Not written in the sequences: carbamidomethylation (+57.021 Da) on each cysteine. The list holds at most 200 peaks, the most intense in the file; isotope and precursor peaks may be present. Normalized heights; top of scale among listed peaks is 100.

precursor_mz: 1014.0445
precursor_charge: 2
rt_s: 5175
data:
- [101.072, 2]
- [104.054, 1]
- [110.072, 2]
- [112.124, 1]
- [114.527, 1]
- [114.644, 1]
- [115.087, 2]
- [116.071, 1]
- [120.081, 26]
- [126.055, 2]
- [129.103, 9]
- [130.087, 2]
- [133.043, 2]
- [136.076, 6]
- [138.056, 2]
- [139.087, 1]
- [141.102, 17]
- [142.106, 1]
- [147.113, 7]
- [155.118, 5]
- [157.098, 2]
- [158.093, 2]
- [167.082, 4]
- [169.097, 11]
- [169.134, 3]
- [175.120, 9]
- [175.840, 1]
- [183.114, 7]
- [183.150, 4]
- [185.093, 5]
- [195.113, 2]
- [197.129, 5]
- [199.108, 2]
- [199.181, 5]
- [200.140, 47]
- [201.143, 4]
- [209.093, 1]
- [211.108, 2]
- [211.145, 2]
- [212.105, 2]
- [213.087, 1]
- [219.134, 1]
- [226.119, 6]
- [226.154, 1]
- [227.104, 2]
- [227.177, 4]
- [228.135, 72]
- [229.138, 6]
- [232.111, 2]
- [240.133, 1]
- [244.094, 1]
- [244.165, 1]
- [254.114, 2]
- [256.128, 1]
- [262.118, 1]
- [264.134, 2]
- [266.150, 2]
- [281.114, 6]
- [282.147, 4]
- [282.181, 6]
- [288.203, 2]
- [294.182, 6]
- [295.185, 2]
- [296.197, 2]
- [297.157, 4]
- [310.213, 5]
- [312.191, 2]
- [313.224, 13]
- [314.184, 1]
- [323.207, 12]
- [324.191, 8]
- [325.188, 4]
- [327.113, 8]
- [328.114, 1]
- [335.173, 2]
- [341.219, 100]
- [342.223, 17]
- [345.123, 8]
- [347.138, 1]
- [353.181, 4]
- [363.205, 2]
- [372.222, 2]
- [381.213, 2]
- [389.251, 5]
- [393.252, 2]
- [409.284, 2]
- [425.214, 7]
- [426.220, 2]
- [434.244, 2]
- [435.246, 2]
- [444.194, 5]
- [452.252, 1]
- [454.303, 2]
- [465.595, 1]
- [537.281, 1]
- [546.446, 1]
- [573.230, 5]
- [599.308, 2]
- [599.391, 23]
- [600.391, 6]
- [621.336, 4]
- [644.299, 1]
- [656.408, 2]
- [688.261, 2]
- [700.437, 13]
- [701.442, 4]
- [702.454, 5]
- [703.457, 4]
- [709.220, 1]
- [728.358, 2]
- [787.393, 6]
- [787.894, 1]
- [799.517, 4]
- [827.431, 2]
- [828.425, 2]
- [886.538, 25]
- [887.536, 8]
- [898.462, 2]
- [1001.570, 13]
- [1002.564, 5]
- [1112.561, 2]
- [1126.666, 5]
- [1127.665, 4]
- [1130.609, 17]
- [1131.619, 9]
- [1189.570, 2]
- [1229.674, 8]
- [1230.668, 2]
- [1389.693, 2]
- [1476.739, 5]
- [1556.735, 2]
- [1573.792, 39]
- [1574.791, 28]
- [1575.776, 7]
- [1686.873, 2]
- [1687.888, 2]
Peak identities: 175.120 y1+, 288.203 y2+, 389.251 y3+, 599.391 y5+, 700.437 y6+, 886.538 y8+, 1001.570 y9+, 1130.609 y10+, 1229.674 y11+, 1389.693 y12+, 1476.739 y13+, 1573.792 y14+, 787.393 y14++, 1686.873 y15+, 228.135 b2+, 341.219 b3+, 454.303 b4+, 158.093 y1-NH3+, 372.222 y3-NH3+, 211.108 b2-NH3+, 323.207 b3-H2O+, 324.191 b3-NH3+, 200.140 a2+, 313.224 a3+, 157.098 internal PS-CO, 167.082 internal PS-H2O, 183.150 internal LP-CO, 185.093 internal PS, 199.108 internal TP, 199.181 internal LL-CO, 211.145 internal LP, 227.177 internal LL, 294.182 internal TPI-H2O, 312.191 internal TPI, 327.113 internal PSC-H2O, 345.123 internal PSC, 347.138 internal SCV, 444.194 internal PSCV, 688.261 internal PSCVED, 133.043 immonium C(cam), 201.143 a2+ M+1, 229.138 b2+ M+1, 295.185 internal TPI-H2O M+1, 328.114 internal PSC-H2O M+1, 342.223 b3+ M+1, 600.391 y5+ M+1, 701.442 y6+ M+1, 787.894 y14++ M+1, 887.536 y8+ M+1, 1131.619 y10+ M+1, 1230.668 y11+ M+1, 1574.791 y14+ M+1, 1687.888 y15+ M+1
Peptide candidates:
- NLLLPSCVEDSVTPITLR | confident, 99%
Calculated monoisotopic mass: 2026.0769 Da
Precursor error: -1.2 ppm
Matched intensity: 68%
Bond coverage: 14 of 17

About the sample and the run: Origin (species): Homo sapiens. Recorded for this sample: material: primary macrophages; treatment: influenza A virus infection (H3N2 Udorn); time: 6 h; extract: phosphopeptide enrichment (iron affinity); method: Q Exactive positive DDA top10 HCD, 110 min gradient. Spectra were acquired by HCD fragmentation.